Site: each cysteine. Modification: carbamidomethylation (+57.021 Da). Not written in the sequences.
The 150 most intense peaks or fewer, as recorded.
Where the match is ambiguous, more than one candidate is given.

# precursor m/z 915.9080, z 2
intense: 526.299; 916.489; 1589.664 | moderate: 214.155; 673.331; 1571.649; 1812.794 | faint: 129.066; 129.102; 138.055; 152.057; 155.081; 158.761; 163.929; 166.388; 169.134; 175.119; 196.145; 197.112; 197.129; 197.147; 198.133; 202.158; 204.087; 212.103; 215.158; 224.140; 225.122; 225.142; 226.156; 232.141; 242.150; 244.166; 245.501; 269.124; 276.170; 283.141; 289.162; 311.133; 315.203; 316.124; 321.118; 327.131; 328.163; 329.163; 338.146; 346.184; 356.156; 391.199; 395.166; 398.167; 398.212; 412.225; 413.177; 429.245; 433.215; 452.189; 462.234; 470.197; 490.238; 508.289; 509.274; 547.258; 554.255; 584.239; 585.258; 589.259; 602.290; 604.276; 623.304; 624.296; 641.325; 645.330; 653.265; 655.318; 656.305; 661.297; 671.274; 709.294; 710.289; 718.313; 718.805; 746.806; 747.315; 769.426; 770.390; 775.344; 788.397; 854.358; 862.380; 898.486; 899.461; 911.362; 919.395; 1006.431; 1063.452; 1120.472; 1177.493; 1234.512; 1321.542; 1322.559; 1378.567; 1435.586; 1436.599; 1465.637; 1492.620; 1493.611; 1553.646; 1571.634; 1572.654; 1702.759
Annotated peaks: y1+ +R 175.12, y2+ +G 232.14, y3+ +G 289.16, y4+ +G 346.18, y5+ +S 433.22, y6+ +G 490.24, y7+ +G 547.26, y8+ +G 604.28, y9+ +G 661.30, y10+ +G 718.31, y11+ +G 775.34, y12+ +S 862.38, y13+ +G 919.40, y14+ +S 1006.43, y15+ +G 1063.45, y16+ +G 1120.47, y17+ +G 1177.49, y18+ +G 1234.51, y19+ +S 1321.54, y20+ +G 1378.57, y21+ +G 1435.59, y22+ +G 1492.62, y22++ 746.81, y23+ +P 1589.66, y24+ +I 1702.76, b2+ +QI 242.15, y21-H2O++ 709.29, y23-H2O+ 1571.65, b2-H2O+ 224.14, b2-NH3+ 225.12, a2+ 214.16, int. PG 155.08, int. PGG 212.10, int. PGGG 269.12, int. PGGGS 356.16, int. PGGGSG 413.18, a2+ iso1 215.16, b2-H2O+ iso1 225.14, y21+ iso1 1436.60, y22+ iso1 1493.61, y23-H2O+ iso1 1572.65
Suggested sequence: QIPGGGSGGGGSGSGGGGGGSGGGR (very strong)
Theoretical neutral mass: 1829.8001 Da | Source protein: Signal recognition particle subunit SRP68 (Srp68, Q8BMA6) | Neutral mass: 1829.801 Da | Order not fixed by the main ion series: none

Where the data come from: Sampled organism(s): Mus musculus. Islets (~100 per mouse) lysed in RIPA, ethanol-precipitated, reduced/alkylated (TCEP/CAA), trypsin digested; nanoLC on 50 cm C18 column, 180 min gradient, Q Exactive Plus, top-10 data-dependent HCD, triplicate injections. The sample was digested using trypsin. These are deconvoluted peaks, so an ion of higher charge, the precursor included, can appear at its 1+ m/z.